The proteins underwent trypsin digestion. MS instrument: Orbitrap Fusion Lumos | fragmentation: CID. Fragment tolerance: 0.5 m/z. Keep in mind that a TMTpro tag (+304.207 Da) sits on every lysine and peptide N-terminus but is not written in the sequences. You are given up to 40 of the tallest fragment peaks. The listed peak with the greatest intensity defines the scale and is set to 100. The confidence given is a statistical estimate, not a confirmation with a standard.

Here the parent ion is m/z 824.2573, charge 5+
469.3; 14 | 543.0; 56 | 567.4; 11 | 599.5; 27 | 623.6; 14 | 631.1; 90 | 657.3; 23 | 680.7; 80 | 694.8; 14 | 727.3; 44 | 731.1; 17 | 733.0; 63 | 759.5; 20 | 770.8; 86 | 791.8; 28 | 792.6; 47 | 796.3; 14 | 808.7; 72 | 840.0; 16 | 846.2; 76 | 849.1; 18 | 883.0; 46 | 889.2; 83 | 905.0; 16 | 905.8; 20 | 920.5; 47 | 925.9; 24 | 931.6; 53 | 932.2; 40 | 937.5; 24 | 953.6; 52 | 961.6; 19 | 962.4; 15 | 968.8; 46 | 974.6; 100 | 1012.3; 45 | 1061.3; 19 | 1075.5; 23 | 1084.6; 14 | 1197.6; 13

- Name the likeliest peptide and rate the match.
  YVLEQFLQQELLINITEHELVPEHVVM[Oxidation]TK, very high, 99%

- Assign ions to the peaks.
  b(5)(2+) at 469.3 | b(2) at 567.4 | b(7)(2+) at 599.5 | y(8)(2+) at 631.1 | y(14)(3+) at 657.3 | y(9)(2+) or b(3) at 680.7 | y(15)(3+) at 694.8 | y(16)(3+) at 733.0 | y(17)(3+) at 770.8 | y(19)(3+) at 846.2 | y(20)(3+) at 889.2 | y(21)(3+) at 931.6 | b(5) at 937.5 | b(13)(2+) at 961.6 | y(22)(3+) at 974.6 | y(23)(3+) at 1012.3 | b(15)(2+) at 1075.5 | b(6) at 1084.6 | b(7) at 1197.6

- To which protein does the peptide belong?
  DNA-directed RNA polymerases I, II, and III subunit RPABC1 (Polr2e, Q80UW8), residues 125 to 153.

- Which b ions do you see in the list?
  b2, b5, b6, b7, b13 and b15.